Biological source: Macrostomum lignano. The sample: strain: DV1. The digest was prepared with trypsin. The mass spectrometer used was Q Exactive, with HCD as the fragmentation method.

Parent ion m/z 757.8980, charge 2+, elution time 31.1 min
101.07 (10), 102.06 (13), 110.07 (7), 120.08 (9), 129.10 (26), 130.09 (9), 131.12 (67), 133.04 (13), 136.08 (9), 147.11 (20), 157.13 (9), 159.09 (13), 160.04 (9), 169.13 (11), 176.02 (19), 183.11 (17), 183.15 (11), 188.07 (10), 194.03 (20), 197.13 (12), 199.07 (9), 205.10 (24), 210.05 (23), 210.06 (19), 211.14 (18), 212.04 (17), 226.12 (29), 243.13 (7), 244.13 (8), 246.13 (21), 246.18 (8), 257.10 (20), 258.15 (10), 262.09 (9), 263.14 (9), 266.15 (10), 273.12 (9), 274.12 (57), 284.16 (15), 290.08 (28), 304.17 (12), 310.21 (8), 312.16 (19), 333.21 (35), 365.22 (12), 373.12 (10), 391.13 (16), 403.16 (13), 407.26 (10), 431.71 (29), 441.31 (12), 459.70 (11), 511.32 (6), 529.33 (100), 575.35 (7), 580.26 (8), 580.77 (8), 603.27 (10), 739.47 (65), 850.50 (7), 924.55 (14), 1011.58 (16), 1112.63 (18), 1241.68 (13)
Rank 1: LC[Carbamidomethyl]ETSGQPLPVSVK - near certain, 99%
Elemental formula: C65H111N17O22S | Monoisotopic mass: 1513.7810 Da | Precursor mass error: +0.3 ppm | Intensity explained: 48% | Backbone bonds with an ion: 9 of 13 | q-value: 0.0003 | Measured neutral mass: 1513.781 Da
Peaks accounted for:
147.11 → y1
246.18 → y2
333.21 → y3
529.33 → y5
739.47 → y7
924.55 → y9
1011.58 → y10
1112.63 → y11
1241.68 → y12
274.12 → b2
403.16 → b3
129.10 → y1-H2O
130.09 → y1-NH3
511.32 → y5-H2O
850.50 → y8-NH3
246.13 → a2
266.15 → int. PVS-H2O
273.12 → int. SGQ
284.16 → int. PVS
310.21 → int. LPV
373.12 → int. C[Carbamidomethyl]ET-H2O
391.13 → int. C[Carbamidomethyl]ET
407.26 → int. PLPV
101.07 → imm. Q
102.06 → imm. E
133.04 → imm. C(cam)